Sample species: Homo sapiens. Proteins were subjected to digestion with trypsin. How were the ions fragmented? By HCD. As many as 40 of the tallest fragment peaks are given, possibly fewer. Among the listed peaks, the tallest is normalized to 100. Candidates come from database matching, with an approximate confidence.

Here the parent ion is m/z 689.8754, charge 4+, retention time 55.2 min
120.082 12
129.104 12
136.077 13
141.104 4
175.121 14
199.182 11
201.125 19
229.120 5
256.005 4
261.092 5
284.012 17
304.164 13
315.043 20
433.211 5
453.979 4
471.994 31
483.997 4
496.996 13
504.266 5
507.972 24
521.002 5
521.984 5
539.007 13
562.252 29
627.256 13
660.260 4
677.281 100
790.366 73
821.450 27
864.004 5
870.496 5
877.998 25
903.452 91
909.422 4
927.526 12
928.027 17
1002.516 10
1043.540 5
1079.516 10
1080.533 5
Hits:
#1 DINKKFSVRYYLNLVLIDEEER [0.90]
Chemical formula: C125H198N32O38
Theoretical neutral mass: 2755.4545 Da
Cleavages seen: 10 of 21
Protein match: Vacuolar protein sorting-associated protein 26B (VPS26B, Q4G0F5)
Precursor neutral mass: 2755.472 Da
Residues whose order the peaks leave open: D1-I2, N3-N13
Fragment ions: 120.08 -> imm(F) | 136.08 -> imm(Y) | 175.12 -> y1 | 201.13 -> a2 | 229.12 -> b2 | 304.16 -> y2 | 433.21 -> y3 | 562.25 -> y4 | 660.26 -> y5-NH3 | 677.28 -> y5 | 790.37 -> y6 | 821.45 -> b13++ | 878.00 -> b14++ | 903.45 -> y7 | 927.53 -> b15++ | 928.03 -> b15++ 13C | 1002.52 -> y8